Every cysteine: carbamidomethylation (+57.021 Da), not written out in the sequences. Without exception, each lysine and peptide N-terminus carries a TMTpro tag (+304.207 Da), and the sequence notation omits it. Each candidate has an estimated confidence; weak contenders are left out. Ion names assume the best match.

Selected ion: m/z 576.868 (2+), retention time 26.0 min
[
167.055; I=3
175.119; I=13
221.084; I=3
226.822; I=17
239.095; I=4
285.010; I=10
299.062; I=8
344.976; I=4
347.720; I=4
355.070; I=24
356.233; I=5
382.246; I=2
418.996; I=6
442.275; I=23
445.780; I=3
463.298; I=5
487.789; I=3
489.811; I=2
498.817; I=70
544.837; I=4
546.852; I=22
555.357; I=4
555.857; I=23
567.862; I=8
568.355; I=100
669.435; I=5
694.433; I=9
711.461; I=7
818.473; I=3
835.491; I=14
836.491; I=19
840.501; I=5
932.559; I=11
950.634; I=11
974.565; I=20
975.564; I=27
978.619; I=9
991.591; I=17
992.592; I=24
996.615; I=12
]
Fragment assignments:
175.12 → y(1)
347.72 → y(6)-NH3++
356.23 → y(6)++
442.28 → b(1)
445.78 → b(5)-NH3++
489.81 → b(6)++
555.36 → b(2)
567.86 → parent-H2O++
568.36 → parent-NH3++
694.43 → b(3)-NH3
711.46 → b(3)
978.62 → b(6)
Ranked matches:
* HLRPVAR (80%)
Measured neutral mass: 1151.721 Da

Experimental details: Peptides were generated by digestion with trypsin. Mass spectrometer used: Orbitrap Fusion Lumos.